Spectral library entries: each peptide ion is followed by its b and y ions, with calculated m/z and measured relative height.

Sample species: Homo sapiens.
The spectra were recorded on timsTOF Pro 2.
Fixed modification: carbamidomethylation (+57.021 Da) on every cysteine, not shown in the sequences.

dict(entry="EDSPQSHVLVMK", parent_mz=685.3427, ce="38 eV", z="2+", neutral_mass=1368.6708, data=[(278.153, 999, "y2"), (377.222, 884, "y3"), (490.306, 804, "y4"), (589.374, 505, "y5"), (726.433, 792, "y6"), (781.311, 253, "b7"), (813.465, 264, "y7"), (880.380, 609, "b8"), (941.524, 321, "y8"), (993.464, 632, "b9"), (1038.576, 471, "y9"), (1092.532, 402, "b10"), (1125.609, 562, "y10"), (1223.573, 218, "b11"), (1240.635, 482, "y11")])

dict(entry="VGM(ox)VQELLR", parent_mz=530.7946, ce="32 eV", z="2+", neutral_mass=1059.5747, data=[(288.203, 549, "y2"), (304.133, 675, "b3"), (401.287, 342, "y3"), (530.330, 927, "y4"), (531.260, 486, "b5"), (658.388, 720, "y5"), (757.457, 999, "y6"), (961.514, 297, "y8")])

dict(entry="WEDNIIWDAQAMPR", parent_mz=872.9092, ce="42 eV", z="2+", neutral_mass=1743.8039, data=[(431.156, 924, "b3"), (545.199, 872, "b4"), (602.308, 351, "y5"), (658.283, 893, "b5"), (673.345, 574, "y6"), (771.367, 638, "b6"), (788.372, 478, "y7"), (957.446, 584, "b7"), (974.451, 999, "y8"), (1072.473, 872, "b8"), (1087.535, 521, "y9"), (1342.606, 383, "b11"), (1429.689, 701, "y12"), (1570.699, 96, "b13")])

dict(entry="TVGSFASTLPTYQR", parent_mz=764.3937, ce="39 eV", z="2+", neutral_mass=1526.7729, data=[(201.123, 239, "b2"), (345.177, 323, "b4"), (466.241, 224, "y3"), (492.245, 338, "b5"), (563.282, 348, "b6"), (567.289, 278, "y4"), (650.314, 547, "b7"), (664.341, 999, "y5"), (777.425, 437, "y6"), (864.446, 293, "b9"), (878.473, 418, "y7"), (965.505, 462, "y8"), (1036.542, 432, "y9"), (1183.611, 179, "y10"), (1270.643, 179, "y11"), (1327.664, 497, "y12")])

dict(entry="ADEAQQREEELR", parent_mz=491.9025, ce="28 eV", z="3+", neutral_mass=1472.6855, data=[(480.249, 574, "y7^2"), (544.278, 298, "y8^2"), (546.288, 281, "y4"), (579.797, 430, "y9^2"), (644.318, 999, "y10^2"), (701.831, 386, "y11^2"), (1057.454, 237, "b9")])

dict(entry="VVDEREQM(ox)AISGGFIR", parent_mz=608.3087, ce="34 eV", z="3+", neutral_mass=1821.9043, data=[(484.255, 137, "y9^2"), (502.229, 480, "b8^2"), (537.748, 999, "b9^2"), (636.346, 297, "y6"), (749.430, 360, "y7"), (755.378, 440, "y13^2"), (812.891, 828, "y14^2"), (820.468, 285, "y8"), (856.416, 257, "b7"), (862.425, 485, "y15^2"), (967.503, 474, "y9"), (1074.488, 205, "b9")])

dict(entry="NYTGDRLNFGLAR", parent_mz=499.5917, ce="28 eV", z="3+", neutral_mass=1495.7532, data=[(282.169, 455, "y5^2"), (359.240, 220, "y3"), (416.262, 113, "y4"), (473.783, 979, "y8^2"), (531.296, 509, "y9^2"), (559.807, 877, "y10^2"), (563.330, 372, "y5"), (610.331, 999, "y11^2"), (677.373, 269, "y6"), (691.862, 372, "y12^2"), (707.311, 122, "b6"), (790.457, 260, "y7"), (820.395, 196, "b7"), (1251.612, 220, "b11")])

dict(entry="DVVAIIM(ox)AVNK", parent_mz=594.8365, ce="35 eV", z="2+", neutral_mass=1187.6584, data=[(360.224, 624, "y3"), (385.208, 999, "b4"), (431.261, 666, "y4"), (498.292, 801, "b5"), (578.297, 791, "y5"), (691.381, 572, "y6"), (804.465, 416, "y7"), (875.502, 666, "y8"), (928.517, 552, "b9"), (974.570, 250, "y9")])

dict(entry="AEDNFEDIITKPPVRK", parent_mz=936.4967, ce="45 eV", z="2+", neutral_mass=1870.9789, data=[(596.388, 672, "y5"), (724.483, 688, "y6"), (821.295, 950, "b7"), (825.531, 590, "y7"), (1047.463, 999, "b9"), (1051.699, 802, "y9")])

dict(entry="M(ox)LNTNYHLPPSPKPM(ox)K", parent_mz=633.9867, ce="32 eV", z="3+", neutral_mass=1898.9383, data=[(375.170, 471, "b3"), (445.695, 999, "b7^2"), (449.247, 651, "y8^2"), (800.433, 651, "y7"), (820.417, 719, "y14^2"), (890.383, 831, "b7"), (897.486, 786, "y8"), (1003.467, 471, "b8"), (1010.570, 213, "y9")])

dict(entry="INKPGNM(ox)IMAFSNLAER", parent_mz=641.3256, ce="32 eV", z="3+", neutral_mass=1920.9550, data=[(386.195, 999, "b7^2"), (488.283, 724, "y4"), (543.775, 680, "b10^2"), (602.326, 889, "y5"), (624.346, 637, "b6"), (689.358, 549, "y6"), (771.382, 626, "b7"), (783.874, 856, "y14^2"), (809.908, 823, "b15^2"), (836.426, 516, "y7"), (884.466, 779, "b8"), (907.463, 702, "y8"), (1015.506, 604, "b9"), (1038.504, 198, "y9")])

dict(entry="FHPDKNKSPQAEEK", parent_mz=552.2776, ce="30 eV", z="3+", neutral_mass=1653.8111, data=[(285.135, 751, "b2"), (351.177, 631, "y6^2"), (476.235, 608, "y4"), (497.214, 526, "b4"), (579.809, 999, "y10^2"), (685.849, 729, "y12^2"), (701.346, 263, "y6"), (754.860, 721, "b13^2"), (788.378, 533, "y7"), (916.473, 406, "y8"), (1030.516, 383, "y9")])